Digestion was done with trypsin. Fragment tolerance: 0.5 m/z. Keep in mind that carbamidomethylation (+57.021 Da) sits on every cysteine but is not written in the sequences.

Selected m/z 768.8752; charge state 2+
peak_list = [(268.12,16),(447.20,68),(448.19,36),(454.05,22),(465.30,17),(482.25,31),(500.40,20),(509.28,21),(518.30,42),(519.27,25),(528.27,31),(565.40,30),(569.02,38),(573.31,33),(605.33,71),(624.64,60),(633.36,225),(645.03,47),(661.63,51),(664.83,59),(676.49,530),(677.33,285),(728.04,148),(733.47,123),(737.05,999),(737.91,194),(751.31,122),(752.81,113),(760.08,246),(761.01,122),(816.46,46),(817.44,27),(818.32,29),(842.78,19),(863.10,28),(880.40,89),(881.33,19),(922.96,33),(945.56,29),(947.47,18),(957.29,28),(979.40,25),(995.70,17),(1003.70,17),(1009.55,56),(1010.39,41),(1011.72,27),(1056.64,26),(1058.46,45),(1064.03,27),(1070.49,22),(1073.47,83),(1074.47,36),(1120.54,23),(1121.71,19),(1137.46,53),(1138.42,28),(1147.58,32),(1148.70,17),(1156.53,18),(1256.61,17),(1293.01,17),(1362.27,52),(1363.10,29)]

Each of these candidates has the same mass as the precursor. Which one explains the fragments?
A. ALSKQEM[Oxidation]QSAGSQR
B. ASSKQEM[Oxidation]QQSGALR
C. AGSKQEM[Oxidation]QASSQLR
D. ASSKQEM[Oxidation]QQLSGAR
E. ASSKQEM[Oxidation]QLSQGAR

A fits best. Matches (b and y ions) = 13 for A, 5 for B, 5 for C, 5 for D and 4 for E.

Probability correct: 99%
Fragment assignments: 447.20 = y4; 518.30 = y5; 528.27 = b5; 605.33 = y6; 633.36 = y11++; 676.49 = y12++; 733.47 = y7; 760.08 = prec-H2O++; 880.40 = y8; 881.33 = y8 iso1; 1009.55 = y9; 1010.39 = y9 iso1; 1073.47 = b10-NH3; 1074.47 = b10-NH3 iso1; 1120.54 = y10-NH3; 1121.71 = y10-NH3 iso1; 1137.46 = y10; 1138.42 = y10 iso1; 1147.58 = b11; 1148.70 = b11 iso1